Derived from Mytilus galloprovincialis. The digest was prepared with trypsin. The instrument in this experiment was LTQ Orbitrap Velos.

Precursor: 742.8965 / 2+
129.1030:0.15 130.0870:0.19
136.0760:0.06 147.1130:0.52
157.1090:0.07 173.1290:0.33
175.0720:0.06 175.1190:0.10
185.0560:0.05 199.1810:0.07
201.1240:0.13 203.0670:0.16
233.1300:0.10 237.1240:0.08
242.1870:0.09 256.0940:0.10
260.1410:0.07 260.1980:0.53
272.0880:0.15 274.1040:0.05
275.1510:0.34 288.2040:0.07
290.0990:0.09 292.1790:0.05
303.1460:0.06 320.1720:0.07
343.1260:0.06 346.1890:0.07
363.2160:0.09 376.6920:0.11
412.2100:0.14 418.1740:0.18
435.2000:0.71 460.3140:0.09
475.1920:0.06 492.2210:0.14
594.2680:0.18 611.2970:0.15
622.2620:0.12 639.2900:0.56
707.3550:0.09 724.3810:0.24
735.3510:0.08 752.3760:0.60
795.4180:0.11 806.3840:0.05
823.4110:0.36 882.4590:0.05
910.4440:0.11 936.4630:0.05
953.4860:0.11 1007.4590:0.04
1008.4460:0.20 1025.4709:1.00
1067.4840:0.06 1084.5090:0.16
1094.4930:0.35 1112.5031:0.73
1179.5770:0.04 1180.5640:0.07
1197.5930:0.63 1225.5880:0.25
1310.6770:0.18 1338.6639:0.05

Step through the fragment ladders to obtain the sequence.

The precursor is at m/z 742.8965, its charge is 2+, and its neutral mass is 1483.778 Da.

y ladder, read from the C-terminal end, beginning with water plus a proton (19.018):
y1 147.1130: +128.0952 = K
y2 260.1980: +113.0850 = L/I
y4 460.3140: +200.1160 = maybe L/I + S, or T + V; order not shown
Whole peptide (MH+) minus the last y ion: 1024.47 = residues not identified by this step

Series: b; read from: N-terminus; start: a proton (1.007):
b2 320.1720: +319.1647 = maybe R + Y; order not shown
b3 435.2000: +115.0280 = D
b4 492.2210: +57.0210 = G
b5 639.2900: +147.0690 = F
b6 752.3760: +113.0860 = L/I
b7 823.4110: +71.0350 = A
b8 910.4440: +87.0330 = S
b9 1025.4709: +115.0269 = D
b10 1112.5031: +87.0322 = S
b11 1225.5880: +113.0849 = L/I
b12 1338.6639: +113.0759 = L/I
Step from the final b ion to the whole peptide (MH+ - H2O): 128.11 = K

Putting the steps together: [gap 319.1647]DGFLASDSLLK. This is not a full sequence. L stands for leucine or isoleucine, which have the same mass.

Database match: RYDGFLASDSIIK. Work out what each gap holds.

The gap of 319.1647 is RY, calculated 319.164.
The peptide's calculated mass is 1483.767 Da.

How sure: confident, 99%
Ions assigned: y1 = 147.1130, y2 = 260.1980, y4 = 460.3140, b2 = 320.1720, b3 = 435.2000, b4 = 492.2210, b5 = 639.2900, b6 = 752.3760, b6(2+) = 376.6920, b7 = 823.4110, b7(2+) = 412.2100, b8 = 910.4440, b9 = 1025.4709, b10 = 1112.5031, b11 = 1225.5880, b12 = 1338.6639, y1-H2O = 129.1030, y1-NH3 = 130.0870, y2-H2O = 242.1870, y12-H2O = 1310.6770, b2-NH3 = 303.1460, b3-NH3 = 418.1740, b4-NH3 = 475.1920, b5-NH3 = 622.2620, b6-NH3 = 735.3510, b7-NH3 = 806.3840, b9-H2O = 1007.4590, b9-NH3 = 1008.4460, b10-H2O = 1094.4930, a2 = 292.1790, a5 = 611.2970, a6 = 724.3810, a7 = 795.4180, a10 = 1084.5090, a11 = 1197.5930, int. SI-CO = 173.1290, int. SD-CO = 175.0720, int. SD-H2O = 185.0560, int. SI = 201.1240, int. SD = 203.0670, int. ASD-H2O = 256.0940, int. SDS-H2O = 272.0880, int. ASD = 274.1040, int. SDS = 290.0990, immonium Y = 136.0760